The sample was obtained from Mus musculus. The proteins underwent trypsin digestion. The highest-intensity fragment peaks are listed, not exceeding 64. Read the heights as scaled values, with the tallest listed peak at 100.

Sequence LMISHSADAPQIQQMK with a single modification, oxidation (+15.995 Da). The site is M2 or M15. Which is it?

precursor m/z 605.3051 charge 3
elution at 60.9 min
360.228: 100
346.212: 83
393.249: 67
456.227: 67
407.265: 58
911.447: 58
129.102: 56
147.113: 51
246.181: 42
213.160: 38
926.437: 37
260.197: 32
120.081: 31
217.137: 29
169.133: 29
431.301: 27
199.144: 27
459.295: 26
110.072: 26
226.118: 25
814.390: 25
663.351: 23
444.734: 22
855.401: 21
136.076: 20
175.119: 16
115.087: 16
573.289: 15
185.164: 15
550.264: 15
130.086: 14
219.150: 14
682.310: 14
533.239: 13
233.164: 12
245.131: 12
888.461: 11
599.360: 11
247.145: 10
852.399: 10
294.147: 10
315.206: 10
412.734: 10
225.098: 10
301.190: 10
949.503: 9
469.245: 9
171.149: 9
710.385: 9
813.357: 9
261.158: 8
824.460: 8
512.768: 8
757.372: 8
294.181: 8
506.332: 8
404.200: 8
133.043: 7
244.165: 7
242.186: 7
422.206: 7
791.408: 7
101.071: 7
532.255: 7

So it is M15: LMISHSADAPQIQQM[Oxidation]K. The fragment evidence, y7 2+ at 444.734, y5 at 663.351 and b9 at 926.437, agrees with M15 but not with M2.

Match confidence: 0.99
Peaks accounted for:
imm. Q: 101.071
imm. H: 110.072
y1-H2O: 129.102
y1-NH3: 130.086
y1: 147.113
a2: 217.137
b2: 245.131
y2: 294.147
y7-CH4SO 2+: 412.734
y3: 422.206
y7 2+: 444.734
y4-H2O: 532.255
y4-NH3: 533.239
y4: 550.264
y10 2+: 573.289
y5: 663.351
y6: 791.408
y7-CH4SO: 824.460
b8: 855.401
y7: 888.461
b9: 926.437